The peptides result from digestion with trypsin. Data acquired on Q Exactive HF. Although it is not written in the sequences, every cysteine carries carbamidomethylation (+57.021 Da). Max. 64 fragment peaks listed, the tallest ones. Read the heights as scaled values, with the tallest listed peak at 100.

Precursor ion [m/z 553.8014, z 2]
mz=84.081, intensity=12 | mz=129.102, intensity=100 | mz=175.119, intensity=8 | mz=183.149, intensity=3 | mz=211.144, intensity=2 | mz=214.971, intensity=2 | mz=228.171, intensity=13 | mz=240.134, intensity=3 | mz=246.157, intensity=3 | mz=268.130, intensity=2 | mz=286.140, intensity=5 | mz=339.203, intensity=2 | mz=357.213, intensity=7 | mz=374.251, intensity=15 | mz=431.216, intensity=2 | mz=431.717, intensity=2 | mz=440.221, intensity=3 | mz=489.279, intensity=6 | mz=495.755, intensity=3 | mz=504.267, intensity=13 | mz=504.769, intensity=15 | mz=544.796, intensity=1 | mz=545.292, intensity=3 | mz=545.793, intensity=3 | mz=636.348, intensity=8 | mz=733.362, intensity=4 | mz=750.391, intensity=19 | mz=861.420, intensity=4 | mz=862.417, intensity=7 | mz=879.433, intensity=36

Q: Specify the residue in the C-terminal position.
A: Arginine, i.e. R.

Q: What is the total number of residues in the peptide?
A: A total of 9 residues.

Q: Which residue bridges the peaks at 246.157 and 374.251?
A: Observed difference: 128.094. Matching residue: lysine (K). Residue mass: 128.095.

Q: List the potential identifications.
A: VKENFDKAR - confident, 99%

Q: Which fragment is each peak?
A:
y(7): 879.43
y(6): 750.39
y(3): 374.25
y(8)(2+)+i: 504.77
y(8)(2+): 504.27
b(2): 228.17
imm. K-NH3: 84.08
y(1): 175.12
y(5): 636.35
b(3): 357.21
y(4): 489.28
y(7)-H2O: 861.42
precursor-NH3(2+)+i: 545.79
precursor-NH3(2+): 545.29
y(7)(2+): 440.22
y(2): 246.16
y(8)-NH3(2+): 495.76
y(7)-H2O(2+)+i: 431.72
y(7)-H2O(2+): 431.22
b(2)-NH3: 211.14
b(3)-H2O: 339.20
precursor-H2O(2+): 544.80